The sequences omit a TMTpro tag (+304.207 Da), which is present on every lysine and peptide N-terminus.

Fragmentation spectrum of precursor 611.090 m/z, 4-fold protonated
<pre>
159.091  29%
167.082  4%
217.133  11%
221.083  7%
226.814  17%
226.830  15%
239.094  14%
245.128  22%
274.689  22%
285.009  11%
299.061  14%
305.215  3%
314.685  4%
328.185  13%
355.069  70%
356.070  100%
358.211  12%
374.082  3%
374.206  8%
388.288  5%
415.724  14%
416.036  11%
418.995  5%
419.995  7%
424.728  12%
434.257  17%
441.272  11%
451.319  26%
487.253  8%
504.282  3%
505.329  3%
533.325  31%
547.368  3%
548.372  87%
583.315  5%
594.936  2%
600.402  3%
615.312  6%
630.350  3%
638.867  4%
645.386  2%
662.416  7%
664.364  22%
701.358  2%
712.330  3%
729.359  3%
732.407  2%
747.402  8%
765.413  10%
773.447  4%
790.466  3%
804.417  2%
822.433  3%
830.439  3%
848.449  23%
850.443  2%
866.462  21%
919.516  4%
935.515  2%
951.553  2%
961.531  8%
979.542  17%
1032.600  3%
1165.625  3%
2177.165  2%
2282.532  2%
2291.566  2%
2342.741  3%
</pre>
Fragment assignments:
y1 +K 451.319
y2 +P 548.372
y2^2 274.689
y3 +N 662.416
y4 +Q 790.466
y5 +E 919.516
y6 +L 1032.600
y8^2 +PF 638.867
b1 +E 434.257
b2 +V 533.325
b3 +M 664.364
b4 +T 765.413
b5 +T 866.462
b6 +L 979.542
b7 +W 1165.625
y3-NH3 645.386
y4-NH3 773.447
y8-NH3^2 630.350
b4-H2O 747.402
b5-H2O 848.449
b6-H2O 961.531
a2 505.329
a6 951.553
internal PF-CO 217.133
internal PF 245.128
internal PFL 358.211
internal PFLE 487.253
internal PFLEQ 615.312
internal PFLEQN 729.359
imm(W) 159.091
intact tag 305.215
Suggested sequence: EVMTTLWPFLEQNPK
Reliability: near certain
Intensity explained: 52%
Bond coverage: 13 of 14
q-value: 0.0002
Residues the ladder does not order: P8-F9

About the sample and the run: Proteins were digested with trypsin. Measured on Orbitrap Fusion Lumos.